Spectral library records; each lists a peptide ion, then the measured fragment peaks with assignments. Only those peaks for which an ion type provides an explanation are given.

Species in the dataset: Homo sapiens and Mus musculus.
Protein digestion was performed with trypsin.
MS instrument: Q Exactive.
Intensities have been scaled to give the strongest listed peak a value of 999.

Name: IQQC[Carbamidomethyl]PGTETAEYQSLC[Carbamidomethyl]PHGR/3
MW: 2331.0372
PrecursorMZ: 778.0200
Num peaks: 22
175.119 155 y1
225.123 200 b2-NH3
232.139 209 y2
242.149 569 b2
370.206 219 b3
466.251 596 y4
530.237 142 b4
626.275 368 y5
739.365 132 y6
826.394 520 y7
892.899 149 y16-H2O++
901.908 999 y16++
954.450 350 y8
973.416 164 y17-NH3++
981.922 192 y17++
1036.944 190 y18-H2O++
1037.446 395 y18-NH3++
1117.512 213 y9
1246.569 170 y10
1317.599 150 y11
1418.665 161 y12
1802.795 128 y16
Match probability: 99%

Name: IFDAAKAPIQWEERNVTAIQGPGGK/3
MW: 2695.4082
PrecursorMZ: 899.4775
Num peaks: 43
200.138 78 int. AK
204.134 66 y2
233.164 274 a2
258.108 92 int. DAA
261.159 167 b2
299.171 59 int. IQG
334.139 166 int. FDA
358.208 320 y4
376.187 396 b3
405.176 245 int. FDAA
415.230 518 y5
419.227 61 a4
447.222 189 b4
490.266 94 a5
518.262 192 b5
525.279 69 int. PIQW
526.262 163 y6-NH3
543.291 176 y6
646.353 82 b6
656.376 96 y7
663.855 83 y13++
699.378 86 b7-H2O
717.394 305 b7
774.421 94 y22+++
812.761 161 y23+++
828.458 120 y9
861.783 191 y24+++
885.456 69 b15++
893.805 196 precursor-NH3+++
982.008 90 y18-NH3++
990.519 999 y18++
1012.528 75 b18-NH3++
1017.529 91 y19-NH3++
1021.031 95 b18++
1026.040 754 y19++
1077.573 68 b19++
1078.066 112 b19++ M+1
1081.578 56 y20-NH3++
1090.086 415 y20++
1125.602 264 y21++
1152.604 59 y22-NH3++
1161.120 161 y22++
1218.640 259 b22++
Match probability: 99%

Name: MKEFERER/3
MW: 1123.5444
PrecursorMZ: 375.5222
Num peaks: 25
84.045 39 E-H2O immonium
84.081 354 K-NH3 immonium
101.107 18 K immonium
102.055 77 E immonium
104.053 583 M immonium
112.087 60 R-NH3 immonium
120.081 58 F immonium
158.092 28 y1-NH3
175.119 205 y1
230.634 78 y3++
304.162 45 y2
331.843 20 y7+++
368.689 201 y5++
369.846 19 precursor-NH3+++
370.183 20 precursor-NH3+++ M+1
424.205 145 y6-H2O++
433.211 775 y6++
443.236 28 y3-NH3
488.250 33 y7-H2O++
488.746 146 y7-NH3++
497.259 999 y7++
572.276 46 y4-NH3
719.343 49 y5-NH3
736.372 26 y5
848.389 35 y6-NH3
Match probability: 99%